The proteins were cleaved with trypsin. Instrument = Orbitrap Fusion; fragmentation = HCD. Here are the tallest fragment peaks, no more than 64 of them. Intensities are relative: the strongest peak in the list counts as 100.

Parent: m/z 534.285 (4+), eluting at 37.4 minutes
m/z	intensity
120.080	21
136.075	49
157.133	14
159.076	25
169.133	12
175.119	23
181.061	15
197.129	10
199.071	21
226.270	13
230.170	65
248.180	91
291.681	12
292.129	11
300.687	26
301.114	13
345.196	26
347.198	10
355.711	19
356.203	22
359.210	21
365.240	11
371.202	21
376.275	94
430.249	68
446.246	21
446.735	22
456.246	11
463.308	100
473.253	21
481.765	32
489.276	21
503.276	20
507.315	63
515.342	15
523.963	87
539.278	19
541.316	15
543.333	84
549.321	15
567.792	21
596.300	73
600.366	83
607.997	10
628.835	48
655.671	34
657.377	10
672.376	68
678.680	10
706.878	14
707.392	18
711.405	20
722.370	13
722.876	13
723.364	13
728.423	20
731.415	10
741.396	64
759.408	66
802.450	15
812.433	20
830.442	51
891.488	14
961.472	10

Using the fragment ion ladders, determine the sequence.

The precursor appears at m/z 534.285 with charge 4+; its neutral mass is 2133.111 Da.

y ions: C-terminus first, starting mass water plus a proton (19.018):
y1 376.275: +357.257 = K(+229.16)
y2 463.308: +87.033 = S
y3 600.366: +137.058 = H
y4 728.423: +128.057 = Q
y5 891.488: +163.065 = Y
Gap from the last y ion to MH+: 1242.63 = a stretch that the mass alone does not identify

For the b series, read from the N-terminus and start from a proton (1.007):
b1 359.210: +358.203 = E with the terminal +229.16
b2 430.249: +71.039 = A
b3 543.333: +113.084 = L/I
b4 672.376: +129.043 = E
b5 759.408: +87.032 = S
b6 830.442: +71.034 = A

Between the cleavages of b 830.442 and y 891.488, by the precursor mass: 413.20 = a stretch that the mass alone does not identify

Sequence with mass gaps: (tmt)-EALESA[413.20 Da]YQHSK(tmt). Each L may be isoleucine.

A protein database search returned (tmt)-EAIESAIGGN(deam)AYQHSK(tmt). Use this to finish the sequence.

413.20: IGGN(deam)A, 413.191 by calculation
The peptide's calculated mass is 2133.111 Da.

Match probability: 98%
Matched peaks: imm. Y 136.075, internal SA 159.076, whole tag 230.170, y3-H2O(2+) 291.681, internal YQ 292.129, y3(2+) 300.687, internal GGN(deam)A 301.114, y4-H2O(2+) 355.711, y4-NH3(2+) 356.203, b1 359.210, y1 376.275, b2 430.249, y5(2+) 446.246, y2 463.308, y6-NH3(2+) 473.253, y6(2+) 481.765, a3 515.342, y7(2+) 539.278, b3 543.333, y8(2+) 567.792, y9(2+) 596.300, y3 600.366, b4 672.376, y12-H2O(2+) 722.876, y12-NH3(2+) 723.364, y4 728.423, a5 731.415, b5-H2O 741.396, b5 759.408, a6 802.450, b6-H2O 812.433, b6 830.442, y5 891.488